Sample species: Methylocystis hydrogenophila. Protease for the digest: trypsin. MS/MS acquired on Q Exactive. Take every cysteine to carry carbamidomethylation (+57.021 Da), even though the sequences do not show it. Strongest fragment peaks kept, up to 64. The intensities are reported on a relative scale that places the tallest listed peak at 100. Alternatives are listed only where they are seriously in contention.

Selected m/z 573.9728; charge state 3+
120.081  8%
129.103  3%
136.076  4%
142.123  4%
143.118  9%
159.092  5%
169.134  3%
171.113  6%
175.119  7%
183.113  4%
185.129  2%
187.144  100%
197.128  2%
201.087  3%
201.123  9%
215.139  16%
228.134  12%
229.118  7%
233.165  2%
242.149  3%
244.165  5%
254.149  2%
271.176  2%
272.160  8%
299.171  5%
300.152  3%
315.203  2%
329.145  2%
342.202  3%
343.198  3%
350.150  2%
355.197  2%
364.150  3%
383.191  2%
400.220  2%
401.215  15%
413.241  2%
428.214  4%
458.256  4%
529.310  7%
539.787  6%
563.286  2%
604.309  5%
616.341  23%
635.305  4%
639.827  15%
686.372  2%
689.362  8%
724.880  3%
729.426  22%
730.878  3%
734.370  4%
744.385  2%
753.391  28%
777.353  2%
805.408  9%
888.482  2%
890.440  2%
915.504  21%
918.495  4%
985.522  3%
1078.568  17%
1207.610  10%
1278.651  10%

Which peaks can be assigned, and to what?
{"136.076": "Y immonium", "143.118": "int LG-CO", "159.092": "W immonium", "171.113": "int LG", "175.119": "y1", "183.113": "int LS-H2O", "187.144": "a2", "197.128": "b2-H2O", "201.087": "int AE", "201.123": "int LS", "215.139": "b2", "228.134": "int GAV", "242.149": "int LGA", "244.165": "a3", "254.149": "b3-H2O", "272.160": "b3", "299.171": "int GAVA", "315.203": "a4", "343.198": "b4", "350.150": "int YW", "355.197": "int KPE", "364.150": "int AEY", "401.215": "y3", "458.256": "y7++", "529.310": "y4", "539.787": "y8++", "604.309": "y9++", "616.341": "y5", "639.827": "y10++", "689.362": "y11++", "724.880": "y12++", "729.426": "y6", "744.385": "y13-H2O++", "753.391": "y13++", "805.408": "b8", "915.504": "y7", "1078.568": "y8", "1207.610": "y9", "1278.651": "y10"}

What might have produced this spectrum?
TLGAVAEYWLSKPER
Est. probability: 99%
Looks chimeric with: DLIAVFDEPK/2 at m/z 573.80, with b2 229.118, b3 342.202, b4 413.241, y5 635.305, y6 734.370, y8 918.495